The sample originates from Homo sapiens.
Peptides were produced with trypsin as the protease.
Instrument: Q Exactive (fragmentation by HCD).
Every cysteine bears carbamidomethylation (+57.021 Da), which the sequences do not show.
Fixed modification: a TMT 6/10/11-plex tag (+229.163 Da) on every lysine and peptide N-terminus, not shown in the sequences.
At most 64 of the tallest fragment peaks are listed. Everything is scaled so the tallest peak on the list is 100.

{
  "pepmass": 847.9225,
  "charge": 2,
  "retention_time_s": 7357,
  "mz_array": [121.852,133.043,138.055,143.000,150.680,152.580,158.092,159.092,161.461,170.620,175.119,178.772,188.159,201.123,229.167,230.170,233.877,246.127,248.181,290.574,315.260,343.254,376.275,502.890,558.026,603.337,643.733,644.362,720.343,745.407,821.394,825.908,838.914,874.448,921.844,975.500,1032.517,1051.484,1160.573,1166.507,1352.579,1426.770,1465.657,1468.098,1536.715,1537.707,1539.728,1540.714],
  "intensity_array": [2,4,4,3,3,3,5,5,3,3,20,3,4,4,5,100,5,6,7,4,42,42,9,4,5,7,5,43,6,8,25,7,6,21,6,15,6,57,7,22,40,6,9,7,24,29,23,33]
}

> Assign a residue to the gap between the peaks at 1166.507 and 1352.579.
The separation is 186.072, consistent with tryptophan (W) at residue mass 186.079.

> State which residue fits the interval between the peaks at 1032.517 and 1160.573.
The gap amounts to 128.056; the matching residue is glutamine (Q) at residue mass 128.059.

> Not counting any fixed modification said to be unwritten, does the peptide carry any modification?
None to report.

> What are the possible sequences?
LWDTETGQCISR
Confidence: 0.99

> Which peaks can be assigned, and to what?
133.04 (Imm-C(cam)), 158.09 (y1-NH3), 159.09 (Imm-W), 175.12 (y1), 201.12 (IS internal), 230.17 (cleaved tag), 315.26 (a1), 343.25 (b1), 644.36 (b3), 720.34 (y6), 745.41 (b4), 821.39 (y7), 838.91 (precursor-H2O++), 874.45 (b5), 975.50 (b6), 1032.52 (b7), 1051.48 (y9), 1160.57 (b8), 1166.51 (y10), 1352.58 (y11)

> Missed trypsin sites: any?
No missed sites.